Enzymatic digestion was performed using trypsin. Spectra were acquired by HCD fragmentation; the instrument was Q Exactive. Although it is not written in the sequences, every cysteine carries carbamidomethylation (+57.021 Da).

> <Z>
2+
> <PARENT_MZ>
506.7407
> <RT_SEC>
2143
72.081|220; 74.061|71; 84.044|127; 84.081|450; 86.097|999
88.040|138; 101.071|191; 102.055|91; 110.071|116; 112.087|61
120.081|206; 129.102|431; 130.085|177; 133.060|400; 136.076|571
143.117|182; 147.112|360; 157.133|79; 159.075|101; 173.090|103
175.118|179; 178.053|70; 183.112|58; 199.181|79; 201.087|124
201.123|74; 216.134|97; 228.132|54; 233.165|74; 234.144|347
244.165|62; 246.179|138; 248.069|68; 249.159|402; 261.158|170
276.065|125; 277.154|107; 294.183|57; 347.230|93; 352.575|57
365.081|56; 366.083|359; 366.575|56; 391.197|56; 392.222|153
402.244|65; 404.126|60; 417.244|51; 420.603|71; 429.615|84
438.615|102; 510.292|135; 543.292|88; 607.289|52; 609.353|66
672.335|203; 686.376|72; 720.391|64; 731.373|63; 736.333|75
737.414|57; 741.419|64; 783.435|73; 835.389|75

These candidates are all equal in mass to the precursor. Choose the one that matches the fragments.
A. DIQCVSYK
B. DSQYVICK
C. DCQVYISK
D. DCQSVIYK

C; DCQVYISK.

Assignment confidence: confident
Peaks accounted for: 72.08 -> immonium V | 84.04 -> immonium Q-NH3 | 84.08 -> immonium K-NH3 | 86.10 -> immonium L/I | 88.04 -> a1 | 101.07 -> immonium Q | 129.10 -> y1-H2O | 130.09 -> y1-NH3 | 136.08 -> immonium Y | 147.11 -> y1 | 216.13 -> y2-H2O | 234.14 -> y2 | 248.07 -> a2 | 276.07 -> b2 | 347.23 -> y3 | 391.20 -> internal-QVY | 404.13 -> b3 | 510.29 -> y4 | 609.35 -> y5 | 720.39 -> y6-NH3 | 737.41 -> y6